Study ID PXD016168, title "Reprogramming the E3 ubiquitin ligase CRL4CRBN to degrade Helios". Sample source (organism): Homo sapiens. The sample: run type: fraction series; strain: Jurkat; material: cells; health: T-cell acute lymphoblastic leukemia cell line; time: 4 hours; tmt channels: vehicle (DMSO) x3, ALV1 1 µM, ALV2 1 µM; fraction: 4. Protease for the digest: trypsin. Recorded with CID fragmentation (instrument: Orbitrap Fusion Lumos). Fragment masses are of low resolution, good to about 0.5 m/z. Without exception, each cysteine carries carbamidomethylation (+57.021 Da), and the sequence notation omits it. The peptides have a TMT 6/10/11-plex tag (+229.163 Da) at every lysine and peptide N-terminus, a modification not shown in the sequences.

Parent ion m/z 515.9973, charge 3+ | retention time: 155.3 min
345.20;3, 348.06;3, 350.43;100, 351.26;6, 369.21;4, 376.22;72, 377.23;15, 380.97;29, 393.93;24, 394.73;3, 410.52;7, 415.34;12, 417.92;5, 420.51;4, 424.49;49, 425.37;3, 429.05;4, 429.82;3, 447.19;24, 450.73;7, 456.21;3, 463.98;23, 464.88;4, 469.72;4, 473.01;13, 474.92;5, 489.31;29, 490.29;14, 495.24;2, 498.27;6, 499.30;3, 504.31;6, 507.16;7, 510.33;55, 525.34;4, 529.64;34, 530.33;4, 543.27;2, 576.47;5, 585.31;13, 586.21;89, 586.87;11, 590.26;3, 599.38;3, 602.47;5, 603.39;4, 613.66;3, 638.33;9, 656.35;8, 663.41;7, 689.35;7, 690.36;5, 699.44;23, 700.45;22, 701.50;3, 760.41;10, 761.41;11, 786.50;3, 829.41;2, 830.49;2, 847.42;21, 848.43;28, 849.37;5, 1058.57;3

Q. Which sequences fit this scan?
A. GVGFVASPLLK
Confidence: 0.99

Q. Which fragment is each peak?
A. y4^2 (350.43) | b10^2 (586.21) | y1 (376.22) | prec-H2O^3 (510.33) | b7^2 (424.49) | b9^2 (529.64) | b6^2 (380.97) | y2 (489.31) | y5^2 (393.93) | y4 (699.44) | b8-H2O^2 (463.98) | b7 (847.42) | y1 M+1 (377.23) | b8^2 (473.01) | b7-H2O^2 or a3 (415.34) | b6 (760.41) | b5 (689.35) | y3 (602.47) | b5^2 (345.20) | b4 (590.26) | y5 (786.50) | b7-H2O (829.41)

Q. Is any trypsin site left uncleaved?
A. Missed cleavages: none.

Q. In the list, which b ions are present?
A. b4, b5, b6, b7, b8, b9 and b10.